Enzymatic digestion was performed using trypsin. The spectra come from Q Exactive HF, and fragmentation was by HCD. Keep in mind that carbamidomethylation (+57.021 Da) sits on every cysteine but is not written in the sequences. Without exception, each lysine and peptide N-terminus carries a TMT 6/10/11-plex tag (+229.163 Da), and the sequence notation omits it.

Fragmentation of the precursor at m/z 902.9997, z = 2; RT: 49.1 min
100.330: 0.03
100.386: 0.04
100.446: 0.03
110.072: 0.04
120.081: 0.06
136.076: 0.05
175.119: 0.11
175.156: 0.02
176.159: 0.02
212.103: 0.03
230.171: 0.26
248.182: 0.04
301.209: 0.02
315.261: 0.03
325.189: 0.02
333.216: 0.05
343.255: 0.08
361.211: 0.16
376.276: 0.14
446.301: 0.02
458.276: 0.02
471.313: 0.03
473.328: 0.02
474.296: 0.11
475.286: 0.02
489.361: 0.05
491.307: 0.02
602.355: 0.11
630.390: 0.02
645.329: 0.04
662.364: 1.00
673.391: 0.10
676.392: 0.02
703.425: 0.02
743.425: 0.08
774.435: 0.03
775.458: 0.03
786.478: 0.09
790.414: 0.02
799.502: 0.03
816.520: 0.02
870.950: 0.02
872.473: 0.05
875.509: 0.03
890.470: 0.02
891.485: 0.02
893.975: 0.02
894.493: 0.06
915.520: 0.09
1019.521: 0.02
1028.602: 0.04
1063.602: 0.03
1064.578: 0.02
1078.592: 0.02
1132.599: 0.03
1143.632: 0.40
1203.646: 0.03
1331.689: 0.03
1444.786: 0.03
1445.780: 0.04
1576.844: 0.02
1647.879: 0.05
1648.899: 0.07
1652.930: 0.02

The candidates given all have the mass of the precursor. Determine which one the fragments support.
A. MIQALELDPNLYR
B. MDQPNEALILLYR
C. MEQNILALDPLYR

A, namely MIQALELDPNLYR. Ion types: b and y; matched: 16 for A, 3 for B and 3 for C.

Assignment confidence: 99%
Fragment annotation: [(175.119, "y1"), (662.364, "y5"), (890.470, "y7"), (1019.521, "y8"), (1132.599, "y9"), (1203.646, "y10"), (1331.689, "y11"), (1444.786, "y12"), (361.211, "b1"), (474.296, "b2"), (602.355, "b3"), (673.391, "b4"), (786.478, "b5"), (915.520, "b6"), (1028.602, "b7"), (1143.632, "b8"), (333.216, "a1"), (446.301, "a2"), (212.103, "int PN"), (325.189, "int PNL"), (136.076, "imm(Y)"), (230.171, "whole tag"), (1445.780, "y12 13C")]